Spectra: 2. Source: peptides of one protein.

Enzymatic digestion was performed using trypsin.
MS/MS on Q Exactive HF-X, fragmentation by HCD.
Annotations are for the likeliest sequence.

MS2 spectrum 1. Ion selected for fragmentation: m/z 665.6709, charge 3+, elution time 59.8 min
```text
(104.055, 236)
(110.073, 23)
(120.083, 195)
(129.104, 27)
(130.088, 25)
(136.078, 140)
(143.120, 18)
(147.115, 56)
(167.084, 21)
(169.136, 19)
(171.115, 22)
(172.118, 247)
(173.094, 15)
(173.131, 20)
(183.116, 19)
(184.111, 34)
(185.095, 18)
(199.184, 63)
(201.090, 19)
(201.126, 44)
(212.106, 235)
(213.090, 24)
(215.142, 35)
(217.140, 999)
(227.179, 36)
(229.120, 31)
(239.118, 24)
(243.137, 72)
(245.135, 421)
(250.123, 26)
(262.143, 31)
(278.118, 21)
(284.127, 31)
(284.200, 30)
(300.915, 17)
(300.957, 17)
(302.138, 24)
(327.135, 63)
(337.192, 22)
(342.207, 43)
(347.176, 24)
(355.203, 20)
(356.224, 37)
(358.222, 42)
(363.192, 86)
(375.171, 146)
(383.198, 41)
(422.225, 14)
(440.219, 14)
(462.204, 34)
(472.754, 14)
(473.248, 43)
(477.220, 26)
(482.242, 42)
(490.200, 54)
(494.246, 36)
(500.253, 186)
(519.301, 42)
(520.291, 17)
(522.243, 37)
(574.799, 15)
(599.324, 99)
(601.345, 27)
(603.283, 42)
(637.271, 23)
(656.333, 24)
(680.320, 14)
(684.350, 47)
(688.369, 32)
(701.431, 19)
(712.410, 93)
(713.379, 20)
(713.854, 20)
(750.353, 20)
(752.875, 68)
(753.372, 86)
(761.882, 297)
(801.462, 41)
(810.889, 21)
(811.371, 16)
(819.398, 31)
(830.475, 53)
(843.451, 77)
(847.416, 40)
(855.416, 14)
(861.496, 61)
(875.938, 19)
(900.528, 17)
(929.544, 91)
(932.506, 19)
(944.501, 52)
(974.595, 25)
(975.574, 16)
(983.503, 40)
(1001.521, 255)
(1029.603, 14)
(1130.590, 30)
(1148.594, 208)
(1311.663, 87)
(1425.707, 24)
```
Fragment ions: 147.115 y1 +K; 262.143 y2 +D; 363.192 y3 +T; 500.253 y4 +H; 599.324 y5 +V; 712.410 y6 +L; 843.451 y7 +M; 422.225 y7²⁺; 944.501 y8 +T; 472.754 y8²⁺; 1001.521 y9 +G; 1148.594 y10 +F; 574.799 y10²⁺; 1311.663 y11 +Y; 656.333 y11²⁺; 1425.707 y12 +N; 761.882 y13²⁺ +P; 819.398 y14²⁺ +D; 875.938 y15²⁺ +L; 245.135 b2 +ML; 358.222 b3 +L; 473.248 b4 +D; 684.350 b6 +PN; 847.416 b7 +Y; 129.104 y1-H2O; 130.088 y1-NH3; 173.094 y3-H2O²⁺; 482.242 y4-H2O; 983.503 y9-H2O; 1130.590 y10-H2O; 752.875 y13-H2O²⁺; 753.372 y13-NH3²⁺; 810.889 y14-NH3²⁺; 217.140 a2; 184.111 int. PN-CO; 185.095 int. DP-CO; 199.184 int. LL-CO; 201.126 int. LD-CO; 212.106 int. PN; 213.090 int. DP; 227.179 int. LL; 229.120 int. LD; 239.118 int. HT; 250.123 int. NY-CO; 278.118 int. NY; 327.135 int. DPN; 342.207 int. LLD; 375.171 int. PNY; 440.219 int. LDPN; 490.200 int. DPNY; 522.243 int. PNYF; 104.055 M immonium; 110.073 H immonium; 120.083 F immonium; 136.078 Y immonium
Leading candidate: MLLDPNYFGTMLVHTDK (confidence 99%)

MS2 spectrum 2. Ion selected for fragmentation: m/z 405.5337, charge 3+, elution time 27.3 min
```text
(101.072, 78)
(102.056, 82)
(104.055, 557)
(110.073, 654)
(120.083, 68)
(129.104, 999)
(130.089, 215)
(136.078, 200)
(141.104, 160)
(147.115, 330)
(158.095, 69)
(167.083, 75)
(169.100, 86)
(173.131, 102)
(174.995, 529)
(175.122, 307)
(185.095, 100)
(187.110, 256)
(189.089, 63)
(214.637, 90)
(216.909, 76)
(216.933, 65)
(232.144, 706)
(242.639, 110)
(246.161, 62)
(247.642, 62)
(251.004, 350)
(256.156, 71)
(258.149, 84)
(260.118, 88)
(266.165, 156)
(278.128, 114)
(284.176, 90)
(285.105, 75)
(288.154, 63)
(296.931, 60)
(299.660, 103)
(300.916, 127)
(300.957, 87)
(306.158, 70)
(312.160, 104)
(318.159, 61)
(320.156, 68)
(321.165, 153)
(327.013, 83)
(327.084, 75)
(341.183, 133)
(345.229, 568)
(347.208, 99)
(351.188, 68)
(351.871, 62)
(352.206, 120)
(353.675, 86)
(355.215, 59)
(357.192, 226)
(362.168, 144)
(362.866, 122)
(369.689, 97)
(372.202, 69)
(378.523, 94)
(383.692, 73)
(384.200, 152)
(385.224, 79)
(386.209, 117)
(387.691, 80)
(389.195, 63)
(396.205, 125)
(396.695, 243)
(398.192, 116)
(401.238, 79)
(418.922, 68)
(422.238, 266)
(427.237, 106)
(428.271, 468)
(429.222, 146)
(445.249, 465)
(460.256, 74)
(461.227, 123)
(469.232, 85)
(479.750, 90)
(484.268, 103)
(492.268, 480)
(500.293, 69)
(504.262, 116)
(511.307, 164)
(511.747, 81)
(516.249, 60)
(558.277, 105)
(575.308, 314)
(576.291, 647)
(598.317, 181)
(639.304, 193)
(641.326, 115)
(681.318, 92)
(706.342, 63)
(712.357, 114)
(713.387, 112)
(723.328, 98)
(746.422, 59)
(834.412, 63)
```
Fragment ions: 175.122 y1 +R; 232.144 y2 +G; 345.229 y3 +L; 492.268 y4 +M(ox); 639.304 y5 +M(ox); 320.156 y5²⁺; 445.249 b5; 576.291 b6 +M; 723.328 b7 +M(ox); 362.168 b7²⁺; 158.095 y1-NH3; 428.271 y4-CH4SO; 575.308 y5-CH4SO; 288.154 y5-CH4SO²⁺; 834.412 y8-CH4SO; 427.237 b5-H2O; 558.277 b6-H2O; 384.200 prec-CH4SO³⁺; 104.055 M immonium
Leading candidate: KTSGAMM(ox)M(ox)LGR (confidence 99%)

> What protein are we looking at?
Phosphate acetyltransferase (pta, A0A1D2L2U4, Brochothrix thermosphacta).

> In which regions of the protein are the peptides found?
MLLDPNYFGTMLVHTDK (101-117), KTSGAMMMLGR (148-158).

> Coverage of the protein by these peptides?
9%, that is 28 of 325 residues.